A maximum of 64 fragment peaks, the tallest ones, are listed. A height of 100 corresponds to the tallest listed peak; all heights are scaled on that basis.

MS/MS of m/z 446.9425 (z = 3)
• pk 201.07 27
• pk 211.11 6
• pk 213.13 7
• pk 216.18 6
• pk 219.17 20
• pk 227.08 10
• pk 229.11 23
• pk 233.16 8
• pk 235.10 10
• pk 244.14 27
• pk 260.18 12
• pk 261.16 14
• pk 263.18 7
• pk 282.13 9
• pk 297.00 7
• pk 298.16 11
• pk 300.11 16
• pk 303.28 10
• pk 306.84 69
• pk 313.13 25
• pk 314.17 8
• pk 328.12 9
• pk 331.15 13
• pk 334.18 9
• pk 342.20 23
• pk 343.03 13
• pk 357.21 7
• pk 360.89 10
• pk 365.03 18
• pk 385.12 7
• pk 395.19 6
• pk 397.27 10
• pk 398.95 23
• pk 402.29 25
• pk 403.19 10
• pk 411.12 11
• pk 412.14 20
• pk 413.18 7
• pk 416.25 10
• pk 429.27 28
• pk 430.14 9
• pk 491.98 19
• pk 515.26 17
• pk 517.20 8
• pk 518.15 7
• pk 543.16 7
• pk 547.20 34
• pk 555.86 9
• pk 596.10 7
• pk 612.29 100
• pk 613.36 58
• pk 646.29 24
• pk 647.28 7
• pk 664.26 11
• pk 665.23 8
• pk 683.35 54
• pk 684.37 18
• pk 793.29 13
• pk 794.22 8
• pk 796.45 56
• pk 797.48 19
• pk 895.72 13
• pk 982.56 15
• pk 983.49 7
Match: IDQSVLAPLVKR
ID confidence: very strong
PTMs: none
Chemical formula: C60H107N17O17
Error: +1.9 ppm
Cleavages seen: 8 of 11
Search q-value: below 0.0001
Protein match: Inositol-1-monophosphatase (suhB, Q45499)
Location: 169-180
Protein's organism: Bacillus subtilis
Fragment ions:
• pk 201.07 27 [a2]
• pk 211.11 6 [b2-H2O]
• pk 213.13 7 [none]
• pk 216.18 6 [none]
• pk 219.17 20 [none]
• pk 227.08 10 [none]
• pk 229.11 23 [b2]
• pk 233.16 8 [none]
• pk 235.10 10 [none]
• pk 244.14 27 [none]
• pk 260.18 12 [none]
• pk 261.16 14 [none]
• pk 263.18 7 [none]
• pk 282.13 9 [none]
• pk 297.00 7 [none]
• pk 298.16 11 [none]
• pk 300.11 16 [none]
• pk 303.28 10 [y2]
• pk 306.84 69 [y5 2+]
• pk 313.13 25 [none]
• pk 314.17 8 [none]
• pk 328.12 9 [none]
• pk 331.15 13 [none]
• pk 334.18 9 [none]
• pk 342.20 23 [y6 2+]
• pk 343.03 13 [none]
• pk 357.21 7 [b3]
• pk 360.89 10 [none]
• pk 365.03 18 [none]
• pk 385.12 7 [y3-NH3]
• pk 395.19 6 [none]
• pk 397.27 10 [none]
• pk 398.95 23 [y7 2+]
• pk 402.29 25 [y3]
• pk 403.19 10 [none]
• pk 411.12 11 [none]
• pk 412.14 20 [none]
• pk 413.18 7 [none]
• pk 416.25 10 [none]
• pk 429.27 28 [none]
• pk 430.14 9 [none]
• pk 491.98 19 [y9 2+]
• pk 515.26 17 [y4]
• pk 517.20 8 [none]
• pk 518.15 7 [none]
• pk 543.16 7 [b5]
• pk 547.20 34 [none]
• pk 555.86 9 [y10 2+]
• pk 596.10 7 [none]
• pk 612.29 100 [y5]
• pk 613.36 58 [none]
• pk 646.29 24 [none]
• pk 647.28 7 [none]
• pk 664.26 11 [none]
• pk 665.23 8 [none]
• pk 683.35 54 [y6]
• pk 684.37 18 [y6 isotope]
• pk 793.29 13 [none]
• pk 794.22 8 [none]
• pk 796.45 56 [y7]
• pk 797.48 19 [y7 isotope]
• pk 895.72 13 [none]
• pk 982.56 15 [y9]
• pk 983.49 7 [y9 isotope]

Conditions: The sample under study is from Bacillus subtilis subsp. subtilis NCIB 3610 = ATCC 6051 = DSM 10. The sample: strain: NCIB 3610; material: pellicle biofilm cells; time: 28 h. The enzyme used for digestion was trypsin. Method used for fragmentation: HCD. Expect fragment mass errors of up to 0.5 m/z.